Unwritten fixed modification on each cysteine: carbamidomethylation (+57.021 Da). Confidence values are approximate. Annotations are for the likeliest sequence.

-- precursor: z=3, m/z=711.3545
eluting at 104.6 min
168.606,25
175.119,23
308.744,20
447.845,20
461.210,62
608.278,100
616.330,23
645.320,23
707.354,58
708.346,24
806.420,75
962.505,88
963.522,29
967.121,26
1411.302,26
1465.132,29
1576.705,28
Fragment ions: 175.119 = y1+; 461.210 = y4+; 608.278 = y5+; 707.354 = y6+; 806.420 = y7+; 962.505 = y9+
Peptide call: GM[+15.9949]ALNLEPDNVGVVVFGNDR
Est. probability: 0.90
Modifications: oxidation on M2
Chemical formula: C91H146N26O31S
Calculated mass: 2131.0368 Da
Backbone bonds with an ion: 6 of 19
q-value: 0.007
Protein match: ATP synthase subunit alpha (BV898_16698, A0A9X6NMF4)
Residues: 106-125
Species: Hypsibius exemplaris
Precursor neutral mass: 2131.042 Da

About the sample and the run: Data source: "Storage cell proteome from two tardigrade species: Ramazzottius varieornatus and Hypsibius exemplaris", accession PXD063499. Species in the dataset: Ramazzottius varieornatus and Hypsibius exemplaris. Storage cells from 100 starved adults per replicate isolated in HBSS, filtered (35 µm), processed with iST kit (lysis, trypsin digestion); nanoLC C18 120 min gradient, Orbitrap Exploris 480 with FAIMS (CV -45/-60), DDA HCD. The sample: material: storage cells; treatment: starved 48 h. Proteolysis: trypsin. Spectra were recorded on Orbitrap Exploris 480 using HCD fragmentation.